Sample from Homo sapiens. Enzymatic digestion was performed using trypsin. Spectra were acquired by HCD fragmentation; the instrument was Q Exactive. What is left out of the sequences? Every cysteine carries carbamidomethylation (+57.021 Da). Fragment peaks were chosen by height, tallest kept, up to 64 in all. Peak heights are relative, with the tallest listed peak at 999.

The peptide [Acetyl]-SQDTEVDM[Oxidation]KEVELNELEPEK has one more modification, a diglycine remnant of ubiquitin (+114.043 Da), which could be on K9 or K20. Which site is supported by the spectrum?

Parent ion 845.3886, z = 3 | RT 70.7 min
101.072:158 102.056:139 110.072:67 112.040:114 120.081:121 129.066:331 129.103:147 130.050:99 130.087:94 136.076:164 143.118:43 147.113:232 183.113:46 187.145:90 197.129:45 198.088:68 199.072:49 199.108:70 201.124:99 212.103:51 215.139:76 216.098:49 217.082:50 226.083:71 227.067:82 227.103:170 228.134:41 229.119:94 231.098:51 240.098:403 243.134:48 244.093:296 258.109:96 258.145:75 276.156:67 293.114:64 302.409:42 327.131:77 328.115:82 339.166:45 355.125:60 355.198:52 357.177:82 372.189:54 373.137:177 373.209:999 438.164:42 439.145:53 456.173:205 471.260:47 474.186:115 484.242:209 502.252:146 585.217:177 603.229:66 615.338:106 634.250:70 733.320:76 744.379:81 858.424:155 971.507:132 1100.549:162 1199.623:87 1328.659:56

Site = K9; peptide = [Acetyl]-SQDTEVDM[Oxidation]K[GG]EVELNELEPEK. The observation of y1 at 147.113, y3 at 373.209 and y9 at 1100.549 is consistent with K9 and inconsistent with K20.

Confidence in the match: firm, 99%
Fragment annotation: Imm-Q at 101.072, a1 at 102.056, y1-H2O at 129.103, b1 at 130.050, y1-NH3 at 130.087, y1 at 147.113, internal-DT-H2O at 199.072, internal-EP-CO at 199.108, internal-EV-CO at 201.124, internal-EL-CO at 215.139, internal-QD-CO at 216.098, internal-DT at 217.082, internal-EP at 227.103, internal-LN at 228.134, internal-EV at 229.119, internal-TE at 231.098, b2-H2O at 240.098, internal-EL at 243.134, internal-QD at 244.093, b2 at 258.109, y2-H2O at 258.145, y2 at 276.156, internal-ELN-H2O at 339.166, b3-H2O at 355.125, y3-H2O at 355.198, internal-ELN at 357.177, internal-K[GG]E at 372.189, b3 at 373.137, y3 at 373.209, b4-H2O at 456.173, internal-K[GG]EV at 471.260, b4 at 474.186, y4-H2O at 484.242, y4 at 502.252, b5-H2O at 585.217, b5 at 603.229, y5 at 615.338, internal-DM[Oxidation]K[GG]E at 634.250, y6 at 744.379, y7 at 858.424, y8 at 971.507, y9 at 1100.549, y10 at 1199.623, y11 at 1328.659